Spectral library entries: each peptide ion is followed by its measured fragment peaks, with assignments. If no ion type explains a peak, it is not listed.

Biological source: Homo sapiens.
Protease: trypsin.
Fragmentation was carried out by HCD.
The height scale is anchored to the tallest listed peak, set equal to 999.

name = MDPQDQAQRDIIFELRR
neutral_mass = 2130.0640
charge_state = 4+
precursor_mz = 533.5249
#m/z;intensity;label
667.349;140;y16(3+)
629.007;999;y15(3+)
596.656;291;y14(3+)
554.304;223;y13(3+)+i
553.969;181;y13(3+)
515.628;139;y12(3+)
473.796;110;y7(2+)
472.257;702;y15(4+)+i
472.007;558;y15(4+)
247.075;178;b2
226.118;74;internal PQ
222.656;133;y3(2+)
219.080;160;a2
213.087;122;internal DP
175.119;184;y1
120.081;241;imm(F)
104.053;222;imm(M)
//
Match confidence: 0.99

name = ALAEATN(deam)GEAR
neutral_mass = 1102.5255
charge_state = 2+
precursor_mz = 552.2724
#m/z;intensity;label
919.411;952;y9
848.373;522;y8
830.361;79;y8-18
719.330;682;y7
648.294;480;y6
547.245;222;y5
432.220;390;y4
385.209;79;b4
272.125;110;internal AEA
256.166;280;b3
246.156;205;y2
201.087;264;internal AE
185.128;937;b2
175.119;168;y1
173.092;158;internal AT
157.134;999;a2
102.055;81;imm(E)
//
Match confidence: 0.99

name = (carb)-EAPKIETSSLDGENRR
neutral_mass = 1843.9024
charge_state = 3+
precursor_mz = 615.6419
#m/z;intensity;label
801.415;480;y14(2+)
792.908;73;y14-17(2+)
752.889;408;y13(2+)
744.378;84;y13-17(2+)
729.326;73;y6-17
688.842;999;y12(2+)
632.300;539;y11(2+)
631.328;247;y5
623.295;92;y11-18(2+)
609.964;80;prec-17(3+)
567.779;243;y10(2+)
558.288;91;y15(3+)
534.613;352;y14(3+)
502.262;111;y13(3+)
339.239;87;internal PKI
316.167;550;y5(2+)
244.092;70;b2
226.155;506;internal PK
223.135;128;y3(2+)
175.119;275;y1
173.056;511;b1
145.061;116;a1
//
Match confidence: 0.99